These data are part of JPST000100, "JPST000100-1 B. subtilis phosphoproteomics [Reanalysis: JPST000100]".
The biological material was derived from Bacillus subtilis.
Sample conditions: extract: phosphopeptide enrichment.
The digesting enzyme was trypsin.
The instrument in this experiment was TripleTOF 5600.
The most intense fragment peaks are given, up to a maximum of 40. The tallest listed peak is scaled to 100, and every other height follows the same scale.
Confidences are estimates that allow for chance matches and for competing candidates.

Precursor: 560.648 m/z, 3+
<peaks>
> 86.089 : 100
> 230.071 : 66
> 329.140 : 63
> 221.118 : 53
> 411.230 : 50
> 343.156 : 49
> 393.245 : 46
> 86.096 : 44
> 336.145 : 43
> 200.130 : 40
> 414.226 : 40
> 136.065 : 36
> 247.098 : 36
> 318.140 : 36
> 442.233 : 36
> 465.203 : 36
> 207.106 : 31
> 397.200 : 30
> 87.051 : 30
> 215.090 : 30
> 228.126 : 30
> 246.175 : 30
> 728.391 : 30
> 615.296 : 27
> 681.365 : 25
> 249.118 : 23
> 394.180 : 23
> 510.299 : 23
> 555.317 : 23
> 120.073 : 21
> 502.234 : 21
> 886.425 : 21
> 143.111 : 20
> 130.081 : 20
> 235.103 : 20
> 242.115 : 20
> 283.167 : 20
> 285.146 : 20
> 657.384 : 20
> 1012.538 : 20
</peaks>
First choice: VDNLIIGGGLAYTFVK - 90%
Mods: none; Intensity explained: 22%; Bond coverage: 7 of 15; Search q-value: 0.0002; From protein: Phosphoglycerate kinase (pgk, P40924)
Fragment ions:
86.096: immonium L/I
246.175: y2
329.140: b3
393.245: y3
442.233: b4
555.317: b5
728.391: y6
1012.538: y10